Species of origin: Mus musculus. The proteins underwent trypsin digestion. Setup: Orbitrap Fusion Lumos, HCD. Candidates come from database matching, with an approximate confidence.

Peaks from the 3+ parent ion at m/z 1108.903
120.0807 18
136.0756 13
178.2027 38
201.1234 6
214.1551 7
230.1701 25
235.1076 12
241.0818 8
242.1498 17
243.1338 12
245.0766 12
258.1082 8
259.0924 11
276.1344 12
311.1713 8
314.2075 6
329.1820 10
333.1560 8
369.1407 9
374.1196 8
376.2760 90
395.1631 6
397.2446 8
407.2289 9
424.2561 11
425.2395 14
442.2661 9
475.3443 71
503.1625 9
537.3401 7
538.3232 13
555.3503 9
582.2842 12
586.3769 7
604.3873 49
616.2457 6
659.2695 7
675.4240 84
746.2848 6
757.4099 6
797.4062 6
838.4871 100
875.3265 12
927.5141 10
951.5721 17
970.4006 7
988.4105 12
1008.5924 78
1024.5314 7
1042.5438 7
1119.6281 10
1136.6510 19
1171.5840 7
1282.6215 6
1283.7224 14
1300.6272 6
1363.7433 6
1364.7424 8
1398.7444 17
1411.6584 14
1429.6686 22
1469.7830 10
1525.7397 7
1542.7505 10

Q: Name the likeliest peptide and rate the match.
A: QLSLLSDGIDEEELIEAADFQGLYAEVK(+229.16)
Probability: 99%

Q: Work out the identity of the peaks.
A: 376.2760 (y1) | 475.3443 (y2) | 604.3873 (y3) | 675.4240 (y4) | 838.4871 (y5) | 951.5721 (y6) | 1008.5924 (y7) | 1136.6510 (y8) | 1283.7224 (y9) | 1398.7444 (y10) | 1469.7830 (y11) | 242.1498 (b2) | 329.1820 (b3) | 442.2661 (b4) | 555.3503 (b5) | 757.4099 (b7) | 927.5141 (b9) | 1042.5438 (b10) | 1171.5840 (b11) | 1300.6272 (b12) | 1429.6686 (b13) | 1542.7505 (b14) | 586.3769 (y3-H2O) | 1119.6281 (y8-NH3) | 311.1713 (b3-H2O) | 424.2561 (b4-H2O) | 425.2395 (b4-NH3) | 537.3401 (b5-H2O) | 538.3232 (b5-NH3) | 797.4062 (b8-NH3) | 1024.5314 (b10-H2O) | 1282.6215 (b12-H2O) | 1411.6584 (b13-H2O) | 1525.7397 (b14-NH3) | 214.1551 (a2) | 201.1234 (LS internal) | 235.1076 (YA internal) | 241.0818 (EE-H2O internal) | 243.1338 (EL internal) | 245.0766 (DE internal) | 258.1082 (AAD internal) | 259.0924 (EE internal) | 276.1344 (FQ internal) | 314.2075 (LSL internal) | 333.1560 (FQG internal) | 374.1196 (DEE internal) | 503.1625 (DEEE internal) | 120.0807 (imm. F) | 136.0756 (imm. Y) | 230.1701 (intact tag)

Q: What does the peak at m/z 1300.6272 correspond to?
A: The peak at m/z 1300.6272 is b12: the first 12 residues (QLSLLSDGIDEE), charge 1+.

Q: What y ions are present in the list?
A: y1, y2, y3, y4, y5, y6, y7, y8, y9, y10 and y11.

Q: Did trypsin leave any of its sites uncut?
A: None were missed.

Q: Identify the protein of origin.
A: Gasdermin-D (Gsdmd, Q9D8T2), residues 270 to 297.